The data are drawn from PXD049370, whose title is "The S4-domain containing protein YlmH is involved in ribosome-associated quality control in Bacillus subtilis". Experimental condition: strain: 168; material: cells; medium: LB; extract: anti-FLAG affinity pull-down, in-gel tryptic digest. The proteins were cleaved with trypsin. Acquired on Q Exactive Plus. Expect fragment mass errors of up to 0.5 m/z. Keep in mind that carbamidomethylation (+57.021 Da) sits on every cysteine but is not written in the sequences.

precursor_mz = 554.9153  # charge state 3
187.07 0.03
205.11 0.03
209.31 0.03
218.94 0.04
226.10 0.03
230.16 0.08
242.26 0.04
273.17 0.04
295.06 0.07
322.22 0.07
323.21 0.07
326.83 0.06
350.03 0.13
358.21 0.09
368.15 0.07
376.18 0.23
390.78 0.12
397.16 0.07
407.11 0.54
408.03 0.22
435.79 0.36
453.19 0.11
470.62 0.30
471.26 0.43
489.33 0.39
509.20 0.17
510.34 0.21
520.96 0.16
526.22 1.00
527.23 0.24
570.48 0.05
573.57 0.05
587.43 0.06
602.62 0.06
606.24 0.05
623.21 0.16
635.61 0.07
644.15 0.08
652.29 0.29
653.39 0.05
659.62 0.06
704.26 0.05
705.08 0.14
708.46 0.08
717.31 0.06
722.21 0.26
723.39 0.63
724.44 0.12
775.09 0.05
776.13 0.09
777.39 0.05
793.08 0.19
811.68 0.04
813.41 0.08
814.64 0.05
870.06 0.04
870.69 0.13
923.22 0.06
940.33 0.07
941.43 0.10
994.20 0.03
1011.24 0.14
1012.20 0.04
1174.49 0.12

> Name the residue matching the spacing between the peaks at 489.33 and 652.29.
The interval measures 162.96 and matches tyrosine (Y), residue mass 163.06.

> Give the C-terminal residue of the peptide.
K, that is, lysine.

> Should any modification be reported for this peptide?
Yes, modified as follows: oxidation on M8.

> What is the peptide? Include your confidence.
1) DNDDYVAM(ox)AYIGTAK	99%

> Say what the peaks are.
- y4, 376.18
- y5, 489.33
- y6, 652.29
- y8++, 435.79
- y9, 941.43
- y10++, 520.96
- y11++, 602.62
- y13++, 717.31
- b2, 230.16
- b5, 623.21
- b6, 722.21
- b7, 793.08
- b7++, 397.16
- b8, 940.33
- b8++, 470.62
- b9, 1011.24
- b10, 1174.49
- b11++, 644.15
- y4-H2O, 358.21
- b5-NH3, 606.24
- b6-H2O, 704.26
- b6-NH3, 705.08
- y7 or b13++, 723.39
- y6 M+1, 653.39
- b9 M+1, 1012.20

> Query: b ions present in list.
b2, b5, b6, b7, b8, b9, b10 and b11.